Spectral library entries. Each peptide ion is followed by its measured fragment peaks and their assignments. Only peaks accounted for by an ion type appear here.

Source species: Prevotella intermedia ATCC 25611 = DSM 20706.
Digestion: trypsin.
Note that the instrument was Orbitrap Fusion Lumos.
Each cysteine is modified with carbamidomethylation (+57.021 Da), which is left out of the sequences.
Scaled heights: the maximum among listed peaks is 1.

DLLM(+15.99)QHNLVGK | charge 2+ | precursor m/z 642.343
1080.553,0.15 = b9
1055.567,0.15 = y9
1016.555,0.11 = b9-64
991.568,0.10 = y9-64
981.485,0.28 = b8
942.485,0.22 = y8
917.490,0.09 = b8-64
878.485,0.27 = y8-64
868.400,0.15 = b7
795.450,0.17 = y7
778.425,0.11 = y7-17
667.391,0.26 = y6
610.345,0.34 = p-64^2
584.832,0.09 = y10^2
530.331,0.18 = y5
528.289,0.23 = y9^2
496.289,0.19 = y9-64^2
471.747,0.16 = y8^2
342.203,0.20 = b3
303.203,0.22 = y3
229.119,0.56 = b2
204.134,1.00 = y2
201.124,0.63 = a2
186.124,0.17 = y2-18
147.113,0.33 = y1
130.086,0.12 = y1-17
129.102,0.38 = y1-18
Reliability: confident, 99%

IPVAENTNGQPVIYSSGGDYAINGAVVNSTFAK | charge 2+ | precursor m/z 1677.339
1857.895,0.34 = y19
1683.825,0.16 = y17
1454.761,0.35 = y14
1291.700,0.21 = y13
1203.602,0.18 = b12-17
1107.578,0.82 = y11
1024.506,1.00 = b10
1007.481,0.47 = b10-17
1006.491,0.15 = b10-18
993.536,0.50 = y10
936.518,0.18 = y9
896.448,0.37 = b9
865.478,0.44 = y8
839.430,0.19 = b8
766.411,0.66 = y7
667.342,0.69 = y6
624.335,0.22 = b6
612.302,0.15 = int. PVAENT
553.299,0.31 = y5
511.253,0.26 = int. PVAEN
510.293,0.33 = b5
466.267,0.17 = y4
397.209,0.39 = int. PVAE
381.249,0.16 = b4
365.218,0.22 = y3
310.214,0.14 = b3
268.165,0.20 = int. PVA
218.150,0.20 = y2
211.144,0.16 = b2
197.128,0.16 = int. PV
Reliability: confident, 99%

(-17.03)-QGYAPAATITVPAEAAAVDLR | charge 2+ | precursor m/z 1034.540
1497.827,0.10 = y15
1427.793,0.18 = y14+i
1426.788,0.17 = y14
1325.742,0.14 = y13
1212.659,0.35 = y12
1111.611,0.17 = y11
1012.543,1.00 = y10
838.409,0.03 = b9-18
743.334,0.03 = b8
725.329,0.06 = b8-18
715.409,0.07 = y7
642.290,0.10 = b7
571.252,0.26 = b6
543.253,0.03 = a6
511.252,0.04 = int. PAEAAA
500.215,0.17 = b5
472.220,0.03 = a5
403.230,0.04 = y3
403.161,0.31 = b4
369.178,0.03 = int. PAEA
341.182,0.11 = int. PAAT
332.125,0.09 = b3
288.203,0.37 = y2
240.134,0.16 = int. APA
175.119,0.05 = y1
169.097,0.08 = int. AP
141.102,0.04 = int. AP-28
136.076,0.05 = immonium Y
Reliability: confident, 99%

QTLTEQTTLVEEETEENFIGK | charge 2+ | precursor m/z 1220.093
1738.838,0.38 = y15
1637.789,0.50 = y14
1536.743,0.34 = y13
1423.658,0.86 = y12
1324.591,1.00 = y11
1306.585,0.22 = y11-18
1195.548,0.40 = y10
1066.504,0.34 = y9
937.465,0.45 = y8
885.432,0.22 = b8-18
836.415,0.32 = y7
785.370,0.22 = b7-17
784.381,0.26 = b7-18
707.373,0.43 = y6
683.334,0.25 = b6-18
578.331,0.48 = y5
556.265,0.24 = b5-17
555.278,0.50 = b5-18
464.288,0.42 = y4
427.220,0.51 = b4-17
359.157,0.26 = int. TEQ
343.198,0.25 = b3
341.146,0.25 = int. TEQ-18
325.187,0.56 = b3-18
317.219,0.34 = y3
231.098,0.34 = int. TE
230.114,0.60 = b2
213.087,0.33 = b2-17
212.103,0.52 = b2-18
204.134,0.55 = y2
Reliability: confident, 99%

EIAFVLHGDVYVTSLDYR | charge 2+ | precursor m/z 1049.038
1636.835,0.12 = y14
1537.765,0.47 = y13
1424.681,0.75 = y12
1287.622,0.91 = y11
1230.600,0.16 = y10
1115.575,0.31 = y9
1040.030,0.12 = p-18^2
1016.506,0.20 = y8
810.452,0.10 = b7
754.373,0.16 = y6
712.844,0.32 = y12^2
560.308,0.18 = b5
461.240,0.26 = b4
443.229,0.11 = b4-18
433.245,0.12 = a4
338.183,1.00 = y2
318.181,0.11 = int. AFV
314.171,0.36 = b3
296.160,0.14 = b3-18
243.134,0.16 = b2
215.139,0.14 = a2
175.119,0.11 = y1
136.076,0.12 = immonium Y
120.080,0.14 = immonium F
110.071,0.13 = immonium H
Reliability: confident, 99%